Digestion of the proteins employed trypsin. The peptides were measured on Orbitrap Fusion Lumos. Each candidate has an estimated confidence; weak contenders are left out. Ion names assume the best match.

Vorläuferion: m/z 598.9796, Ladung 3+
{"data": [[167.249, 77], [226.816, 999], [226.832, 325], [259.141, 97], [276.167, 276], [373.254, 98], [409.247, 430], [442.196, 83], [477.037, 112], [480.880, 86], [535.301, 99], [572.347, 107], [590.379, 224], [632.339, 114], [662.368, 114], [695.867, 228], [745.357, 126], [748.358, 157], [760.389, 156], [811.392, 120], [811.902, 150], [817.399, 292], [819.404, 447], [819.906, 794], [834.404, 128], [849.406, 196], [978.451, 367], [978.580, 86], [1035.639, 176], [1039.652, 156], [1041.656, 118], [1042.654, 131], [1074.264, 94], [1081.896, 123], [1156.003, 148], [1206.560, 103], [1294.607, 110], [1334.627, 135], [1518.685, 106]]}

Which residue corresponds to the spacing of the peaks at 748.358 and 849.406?
Peak-to-peak difference 101.048; matches threonine (T), residue mass 101.048.

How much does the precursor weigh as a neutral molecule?
Take the m/z, subtract 1.00728, multiply what remains by 3, and you get 1793.917 Da.

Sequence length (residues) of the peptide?
12 residues.

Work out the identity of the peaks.
y2-17 at 259.14, y2 at 276.17, b4^2 at 409.25, b2-17 at 572.35, b9^2 at 695.87, y6 at 748.36, b10^2 at 760.39, y7 at 849.41, y8 at 978.45, y10 at 1206.56, y11 at 1334.63

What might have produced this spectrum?
[TMTpro]-RQLDETSQQETR
Estimated confidence: 0.99
Not ruled out: -

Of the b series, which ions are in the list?
b4, b9 and b10.

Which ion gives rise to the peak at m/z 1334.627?
m/z 1334.627 is identified as y11, representing the last 11 residues (QLDETSQQETR), charge 1+.

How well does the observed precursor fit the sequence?
We calculate m/z 598.9804, so the error is -1.3 ppm.

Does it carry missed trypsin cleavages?
The count is 1, after R1.